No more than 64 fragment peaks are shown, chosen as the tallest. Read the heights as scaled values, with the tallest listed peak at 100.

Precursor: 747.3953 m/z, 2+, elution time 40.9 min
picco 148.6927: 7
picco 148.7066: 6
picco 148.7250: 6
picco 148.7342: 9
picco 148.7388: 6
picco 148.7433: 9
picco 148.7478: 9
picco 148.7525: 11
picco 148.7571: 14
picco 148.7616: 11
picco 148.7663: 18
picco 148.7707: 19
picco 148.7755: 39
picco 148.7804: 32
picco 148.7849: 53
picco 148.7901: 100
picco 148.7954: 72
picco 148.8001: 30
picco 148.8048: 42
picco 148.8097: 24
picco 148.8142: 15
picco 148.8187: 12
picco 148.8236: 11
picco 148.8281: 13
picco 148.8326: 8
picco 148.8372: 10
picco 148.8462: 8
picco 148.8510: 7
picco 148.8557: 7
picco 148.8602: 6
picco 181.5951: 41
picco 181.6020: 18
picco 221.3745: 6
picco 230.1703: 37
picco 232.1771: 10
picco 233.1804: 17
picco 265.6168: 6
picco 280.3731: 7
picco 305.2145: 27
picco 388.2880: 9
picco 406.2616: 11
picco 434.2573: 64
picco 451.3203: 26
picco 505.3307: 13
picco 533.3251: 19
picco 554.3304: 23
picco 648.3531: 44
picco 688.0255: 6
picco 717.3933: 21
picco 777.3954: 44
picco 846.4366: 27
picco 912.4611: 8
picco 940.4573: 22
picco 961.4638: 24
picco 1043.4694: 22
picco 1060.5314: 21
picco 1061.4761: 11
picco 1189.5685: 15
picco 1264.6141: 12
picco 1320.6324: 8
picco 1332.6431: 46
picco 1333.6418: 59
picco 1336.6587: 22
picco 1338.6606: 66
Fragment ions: y(1) = 451.3203; y(2) = 554.3304; y(3) = 717.3933; y(4) = 846.4366; y(5) = 961.4638; y(6) = 1060.5314; b(1) = 434.2573; b(2) = 533.3251; b(3) = 648.3531; b(4) = 777.3954; b(5) = 940.4573; b(6) = 1043.4694; a(1) = 406.2616; a(2) = 505.3307; a(5) = 912.4611; cleaved tag = 305.2145
Putative peptide: (tmtpro)-EVDEYCK(tmtpro), probability 0.99
Modified residues: a TMTpro tag on the N-terminus and a TMTpro tag on K7
Theoretical neutral mass: 1492.7729 Da
Error: +2.1 ppm
Explained intensity: 29%
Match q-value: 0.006
Source protein: Sorbitol dehydrogenase (Sord, Q64442)
Protein positions: 101-107
Protein's organism: Mus musculus
Observed mass: 1492.776 Da

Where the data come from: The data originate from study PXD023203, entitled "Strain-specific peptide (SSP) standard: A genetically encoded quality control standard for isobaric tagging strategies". Sample source (organism): Mus musculus. Sample details: material: liver; mixed channels: liver from 8 mouse strains (129S1/SvImJ, A/J, C57BL/6J, CAST/EiJ, NOD/ShiLtJ, NZO/HlLtJ, PWK/PhJ, WSB/EiJ). Peptides were generated by digestion with trypsin. MS2 spectra: HCD, acquired on Orbitrap Eclipse.